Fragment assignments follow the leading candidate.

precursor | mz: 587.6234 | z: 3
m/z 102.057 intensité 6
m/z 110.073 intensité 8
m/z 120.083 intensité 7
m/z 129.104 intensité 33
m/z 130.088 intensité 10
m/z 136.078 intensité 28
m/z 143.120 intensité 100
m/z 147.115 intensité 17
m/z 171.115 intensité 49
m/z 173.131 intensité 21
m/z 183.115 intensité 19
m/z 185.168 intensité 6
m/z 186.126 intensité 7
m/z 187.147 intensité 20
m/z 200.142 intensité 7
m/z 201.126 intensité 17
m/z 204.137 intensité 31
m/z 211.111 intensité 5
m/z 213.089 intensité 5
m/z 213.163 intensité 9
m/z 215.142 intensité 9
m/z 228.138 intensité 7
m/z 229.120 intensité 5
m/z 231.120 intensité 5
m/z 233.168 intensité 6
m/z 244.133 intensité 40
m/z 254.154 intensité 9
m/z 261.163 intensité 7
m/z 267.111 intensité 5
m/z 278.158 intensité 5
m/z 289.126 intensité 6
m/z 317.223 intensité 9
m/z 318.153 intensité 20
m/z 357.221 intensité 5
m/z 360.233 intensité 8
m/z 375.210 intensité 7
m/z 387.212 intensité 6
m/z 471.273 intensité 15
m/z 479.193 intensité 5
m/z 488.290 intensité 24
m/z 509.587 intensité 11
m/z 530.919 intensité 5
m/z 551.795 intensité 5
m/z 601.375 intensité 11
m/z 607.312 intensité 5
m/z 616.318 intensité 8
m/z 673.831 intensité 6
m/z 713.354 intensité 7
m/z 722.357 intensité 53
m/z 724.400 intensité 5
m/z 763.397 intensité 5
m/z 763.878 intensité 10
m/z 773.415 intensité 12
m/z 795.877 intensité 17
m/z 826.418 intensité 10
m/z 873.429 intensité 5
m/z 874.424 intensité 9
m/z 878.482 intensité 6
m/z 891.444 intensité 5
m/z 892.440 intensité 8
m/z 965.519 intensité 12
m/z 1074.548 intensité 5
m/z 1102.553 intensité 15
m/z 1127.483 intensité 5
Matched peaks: 147.115: y1, 204.137: y2, 317.223: y3, 488.290: y5, 601.375: y6, 878.482: y8, 965.519: y9, 551.795: y10++, 616.318: y11++, 673.831: y12++, 722.357: y13++, 795.877: y14++, 530.919: y14+++, 171.115: b2, 318.153: b3, 129.104: y1-H2O, 130.088: y1-NH3, 186.126: y2-H2O, 607.312: y11-H2O++, 713.354: y13-H2O++, 763.878: y14-CH4SO++, 254.154: b3-CH4SO, 143.120: a2, 200.142: internal-NI-CO, 213.089: internal-PD, 228.138: internal-NI, 267.111: internal-EH, 479.193: internal-PDEH, 102.057: Imm-E, 110.073: Imm-H, 136.078: Imm-Y
Assignment: GIM(+15.99)PDEHSNYLGNIGK
Match probability: 0.99
Modified residues: oxidation on M3 | Chemical formula: C75H117N21O26S | Precursor mass error: +16.1 ppm | Matched intensity: 62% | Bond coverage: 12 of 15 | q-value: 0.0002 | Precursor neutral mass: 1759.848 Da

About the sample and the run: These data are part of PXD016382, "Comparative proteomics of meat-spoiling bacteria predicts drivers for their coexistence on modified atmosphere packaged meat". Sample conditions: material: bacterial cells; medium: meat simulation medium; time: exponential growth phase. Digestion of the proteins employed trypsin. Spectra from Q Exactive HF-X, fragmentation method HCD.